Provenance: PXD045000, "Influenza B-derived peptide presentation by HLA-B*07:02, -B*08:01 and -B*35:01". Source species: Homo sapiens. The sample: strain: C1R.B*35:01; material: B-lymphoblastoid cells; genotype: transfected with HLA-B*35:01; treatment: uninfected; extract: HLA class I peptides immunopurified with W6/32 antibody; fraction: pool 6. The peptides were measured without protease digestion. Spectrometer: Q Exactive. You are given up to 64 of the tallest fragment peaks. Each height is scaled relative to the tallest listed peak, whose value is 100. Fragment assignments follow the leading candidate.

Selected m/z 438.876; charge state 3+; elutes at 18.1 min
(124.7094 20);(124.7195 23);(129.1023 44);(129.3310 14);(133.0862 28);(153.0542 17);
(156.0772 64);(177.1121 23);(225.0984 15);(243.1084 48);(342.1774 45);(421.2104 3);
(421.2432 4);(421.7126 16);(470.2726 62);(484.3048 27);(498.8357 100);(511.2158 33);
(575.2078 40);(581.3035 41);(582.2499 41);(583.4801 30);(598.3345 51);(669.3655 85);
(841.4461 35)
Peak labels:
- 156.0772: y1 +H
- 243.1084: y2 +S
- 342.1774: y3 +V
- 470.2726: y4 +K
- 598.3345: y5 +Q
- 669.3655: y6 +A
- 841.4461: y8 +TA
- 575.2078: b5
- 225.0984: y2-18
- 581.3035: y5-17
- 511.2158: b5-64
- 582.2499: b6-64
Likeliest peptide: M(ox)PDNTAAQKVSH
ID confidence: high
Molecular formula: C53H87N17O20S; Matched intensity: 62%; Backbone bonds with an ion: 8 of 11; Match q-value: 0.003; From protein: Myosin-9 (MYH9, P35579); Position in protein: 365-376; Organism: Homo sapiens; Order not shown by the fragments: M1-N4